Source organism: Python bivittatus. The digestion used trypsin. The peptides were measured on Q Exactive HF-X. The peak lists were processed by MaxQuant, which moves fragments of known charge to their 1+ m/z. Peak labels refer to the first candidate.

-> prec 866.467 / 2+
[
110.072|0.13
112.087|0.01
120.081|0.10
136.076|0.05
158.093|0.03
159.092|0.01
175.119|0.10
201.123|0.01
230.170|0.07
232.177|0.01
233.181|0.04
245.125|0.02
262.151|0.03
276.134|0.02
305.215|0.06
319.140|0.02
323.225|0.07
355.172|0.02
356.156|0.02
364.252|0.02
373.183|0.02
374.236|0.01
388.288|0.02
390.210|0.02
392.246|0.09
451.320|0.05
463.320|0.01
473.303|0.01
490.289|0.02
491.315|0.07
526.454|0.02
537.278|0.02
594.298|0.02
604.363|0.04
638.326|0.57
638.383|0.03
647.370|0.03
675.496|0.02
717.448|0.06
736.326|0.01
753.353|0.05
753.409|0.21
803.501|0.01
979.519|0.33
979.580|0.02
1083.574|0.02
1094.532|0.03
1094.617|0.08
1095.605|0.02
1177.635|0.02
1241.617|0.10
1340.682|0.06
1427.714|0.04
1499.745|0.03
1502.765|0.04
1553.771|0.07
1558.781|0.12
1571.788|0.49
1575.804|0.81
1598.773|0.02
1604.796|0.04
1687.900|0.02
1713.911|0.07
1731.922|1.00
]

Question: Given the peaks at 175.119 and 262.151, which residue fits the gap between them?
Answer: They sit 87.032 apart, and that matches serine (S) (residue mass 87.032).

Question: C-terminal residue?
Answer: Arginine, written R.

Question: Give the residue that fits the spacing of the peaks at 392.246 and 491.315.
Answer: Delta = 99.069; match: valine (V) (residue mass 99.068).

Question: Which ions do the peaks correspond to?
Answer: 175.119 y1 | 262.151 y2 | 390.210 y3 | 537.278 y4 | 638.326 y5 | 753.353 y6 | 979.519 y8 | 1241.617 y10 | 1340.682 y11 | 392.246 b1 | 491.315 b2 | 638.383 b3 | 753.409 b4 | 979.580 b6 | 158.093 y1-NH3 | 245.125 y2-NH3 | 373.183 y3-NH3 | 736.326 y6-NH3 | 473.303 b2-H2O | 1177.635 b8-H2O | 364.252 a1 | 463.320 a2 | 1731.922 p | 112.087 imm R-NH3 | 120.081 imm F | 305.215 intact tag

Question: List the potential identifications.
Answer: [TMTpro]-SVFDLIDTFQSR
Certainty: 99%